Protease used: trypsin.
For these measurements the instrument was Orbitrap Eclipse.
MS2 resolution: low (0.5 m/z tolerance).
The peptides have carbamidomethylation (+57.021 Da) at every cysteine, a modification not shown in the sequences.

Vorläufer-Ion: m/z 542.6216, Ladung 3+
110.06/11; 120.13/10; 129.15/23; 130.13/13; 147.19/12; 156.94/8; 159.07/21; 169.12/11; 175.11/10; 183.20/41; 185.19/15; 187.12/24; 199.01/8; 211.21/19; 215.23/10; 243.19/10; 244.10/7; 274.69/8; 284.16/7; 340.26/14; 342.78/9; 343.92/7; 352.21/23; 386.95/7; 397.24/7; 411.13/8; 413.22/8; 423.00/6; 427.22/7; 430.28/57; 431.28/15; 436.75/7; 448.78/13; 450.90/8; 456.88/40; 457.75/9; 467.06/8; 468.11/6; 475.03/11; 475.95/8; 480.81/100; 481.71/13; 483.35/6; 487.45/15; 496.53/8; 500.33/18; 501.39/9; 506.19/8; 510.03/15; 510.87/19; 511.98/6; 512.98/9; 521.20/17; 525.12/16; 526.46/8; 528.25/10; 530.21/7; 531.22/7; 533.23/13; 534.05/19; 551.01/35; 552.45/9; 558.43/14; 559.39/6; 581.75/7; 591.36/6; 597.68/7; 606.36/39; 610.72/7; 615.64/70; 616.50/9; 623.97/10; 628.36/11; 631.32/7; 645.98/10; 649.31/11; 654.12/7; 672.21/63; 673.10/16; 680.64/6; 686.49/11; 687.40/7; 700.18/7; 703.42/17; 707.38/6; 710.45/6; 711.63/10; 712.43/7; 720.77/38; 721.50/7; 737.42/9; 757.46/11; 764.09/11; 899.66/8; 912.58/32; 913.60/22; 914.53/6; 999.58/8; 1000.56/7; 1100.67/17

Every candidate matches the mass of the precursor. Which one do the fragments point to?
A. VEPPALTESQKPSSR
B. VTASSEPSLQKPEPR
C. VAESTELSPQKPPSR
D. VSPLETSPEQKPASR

Candidate D. The matched b and y ions number 4 for A, 5 for B, 6 for C and 20 for D.

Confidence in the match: high
Peaks accounted for:
175.11 → y1
430.28 → y4
558.43 → y5
686.49 → y6
912.58 → y8
456.88 → y8^2
999.58 → y9
500.33 → y9^2
1100.67 → y10
551.01 → y10^2
615.64 → y11^2
672.21 → y12^2
720.77 → y13^2
480.81 → y13^3
764.09 → y14^2
187.12 → b2
284.16 → b3
413.22 → y4-17
606.36 → y11-18^2
169.12 → b2-18
159.07 → a2
431.28 → y4+i
559.39 → y5+i
913.60 → y8+i